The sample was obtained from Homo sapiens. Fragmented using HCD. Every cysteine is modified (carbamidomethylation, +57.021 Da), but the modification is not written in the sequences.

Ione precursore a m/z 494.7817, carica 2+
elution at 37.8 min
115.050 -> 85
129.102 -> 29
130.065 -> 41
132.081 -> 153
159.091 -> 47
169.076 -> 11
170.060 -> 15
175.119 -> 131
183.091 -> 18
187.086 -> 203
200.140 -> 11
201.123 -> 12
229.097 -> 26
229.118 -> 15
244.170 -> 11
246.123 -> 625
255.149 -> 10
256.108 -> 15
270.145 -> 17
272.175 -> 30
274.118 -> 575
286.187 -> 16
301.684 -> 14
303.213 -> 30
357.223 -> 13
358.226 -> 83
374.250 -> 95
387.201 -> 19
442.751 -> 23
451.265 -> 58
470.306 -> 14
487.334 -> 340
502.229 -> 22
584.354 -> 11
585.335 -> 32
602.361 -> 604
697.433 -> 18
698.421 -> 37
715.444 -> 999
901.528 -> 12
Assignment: SWLDLAKR, high
Mods: none
Molecular formula: C45H73N13O12
Error: -1.3 ppm
Intensity explained: 86%
Taxon: Homo sapiens
Order not shown by the fragments: none
Fragment ions: 159.091 (immonium W); 175.119 (y1); 200.140 (int AK); 201.123 (int LD-CO); 229.118 (int LD); 244.170 (y4++); 246.123 (a2); 256.108 (b2-H2O); 274.118 (b2); 286.187 (y2-NH3); 301.684 (y5++); 303.213 (y2); 357.223 (y3-NH3); 358.226 (y6++); 374.250 (y3); 387.201 (b3); 442.751 (y7-NH3++); 451.265 (y7++); 470.306 (y4-NH3); 487.334 (y4); 502.229 (b4); 584.354 (y5-H2O); 585.335 (y5-NH3); 602.361 (y5); 697.433 (y6-H2O); 698.421 (y6-NH3); 715.444 (y6); 901.528 (y7)